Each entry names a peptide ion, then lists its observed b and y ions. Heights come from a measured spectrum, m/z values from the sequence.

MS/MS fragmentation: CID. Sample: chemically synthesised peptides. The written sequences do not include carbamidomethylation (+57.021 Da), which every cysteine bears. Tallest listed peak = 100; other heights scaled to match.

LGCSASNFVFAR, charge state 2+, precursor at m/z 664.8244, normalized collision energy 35
mz[246.1561]=12 <y2+>
mz[331.1435]=18 <b3+>
mz[377.2057]=1 <y6++>
mz[393.2245]=70 <y3+>
mz[418.1755]=5 <b4+>
mz[489.2126]=17 <b5+>
mz[492.2929]=39 <y4+>
mz[499.7563]=5 <y9++>
mz[576.2446]=5 <b6+>
mz[579.7717]=70 <y10++>
mz[608.2824]=14 <y11++>
mz[639.3613]=25 <y5+>
mz[690.2875]=4 <b7+>
mz[753.4042]=29 <y6+>
mz[837.3560]=7 <b8+>
mz[840.4363]=100 <y7+>
mz[911.4734]=43 <y8+>
mz[936.4244]=21 <b9+>
mz[998.5054]=53 <y9+>
mz[1083.4928]=7 <b10+>
mz[1154.5299]=9 <b11+>
mz[1158.5360]=2 <y10+>
mz[1215.5575]=3 <y11+>

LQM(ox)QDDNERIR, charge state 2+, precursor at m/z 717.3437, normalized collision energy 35
mz[444.3041]=17 <y3+>
mz[632.2708]=17 <b5+>
mz[687.3896]=100 <y5+>
mz[747.2978]=33 <b6+>
mz[802.4166]=50 <y6+>

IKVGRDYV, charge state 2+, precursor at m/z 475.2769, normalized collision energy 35
mz[242.1863]=16 <b2+>
mz[281.1496]=6 <y2+>
mz[335.2057]=1 <b6++>
mz[341.2547]=8 <b3+>
mz[416.7374]=11 <b7++>
mz[418.7349]=43 <y7++>
mz[609.2991]=27 <y5+>
mz[669.4042]=10 <b6+>
mz[708.3675]=100 <y6+>
mz[832.4676]=2 <b7+>
mz[836.4625]=2 <y7+>

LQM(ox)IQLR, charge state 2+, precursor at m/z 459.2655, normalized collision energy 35
mz[175.1190]=6 <y1+>
mz[242.1499]=35 <b2+>
mz[288.2030]=11 <y2+>
mz[338.6942]=2 <y5++>
mz[389.1853]=13 <b3+>
mz[402.7234]=19 <y6++>
mz[416.2616]=16 <y3+>
mz[502.2694]=6 <b4+>
mz[529.3456]=23 <y4+>
mz[630.3279]=4 <b5+>
mz[676.3810]=100 <y5+>
mz[743.4120]=7 <b6+>
mz[804.4396]=2 <y6+>

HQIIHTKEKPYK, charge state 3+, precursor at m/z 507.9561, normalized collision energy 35
mz[147.1128]=3 <y1+>
mz[155.5917]=4 <y2++>
mz[190.1080]=1 <b3++>
mz[204.1181]=1 <y3++>
mz[266.1248]=19 <b2+>
mz[268.1656]=2 <y4++>
mz[310.1761]=4 <y2+>
mz[315.1795]=20 <b5++>
mz[332.6869]=4 <y5++>
mz[365.7034]=18 <b6++>
mz[379.2088]=13 <b3+>
mz[396.7343]=7 <y6++>
mz[407.2289]=19 <y3+>
mz[429.7509]=38 <b7++>
mz[447.2582]=44 <y7++>
mz[492.2929]=57 <b4+>
mz[494.2722]=41 <b8++>
mz[515.7877]=4 <y8++>
mz[535.3239]=16 <y4+>
mz[558.3196]=23 <b9++>
mz[572.3297]=13 <y9++>
mz[606.8460]=35 <b10++>
mz[629.3518]=99 <b5+>
mz[664.3665]=19 <y5+>
mz[688.3777]=90 <b11++>
mz[692.9010]=100 <y11++>
mz[730.3995]=4 <b6+>
mz[792.4614]=11 <y6+>
mz[858.4944]=3 <b7+>
mz[893.5091]=7 <y7+>
mz[987.5370]=2 <b8+>
mz[1030.5680]=3 <y8+>
mz[1115.6320]=4 <b9+>

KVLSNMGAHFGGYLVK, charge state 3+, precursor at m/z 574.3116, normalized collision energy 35
mz[228.1707]=2 <b2+>
mz[246.1812]=2 <y2+>
mz[460.7531]=7 <y8++>
mz[469.7475]=7 <b9++>
mz[496.2716]=1 <y9++>
mz[524.7823]=3 <y10++>
mz[543.2817]=7 <b10++>
mz[590.3026]=3 <y11++>
mz[636.3715]=12 <y6+>
mz[647.3240]=5 <y12++>
mz[673.3702]=4 <b6+>
mz[681.8348]=7 <b13++>
mz[690.8401]=21 <y13++>
mz[730.3916]=5 <b7+>
mz[738.3768]=18 <b14++>
mz[747.3821]=100 <y14++>
mz[783.4399]=15 <y7+>
mz[787.9110]=18 <b15++>
mz[796.9163]=86 <y15++>
mz[801.4287]=6 <b8+>
mz[920.4988]=4 <y8+>
mz[938.4877]=2 <b9+>
mz[1048.5575]=3 <y10+>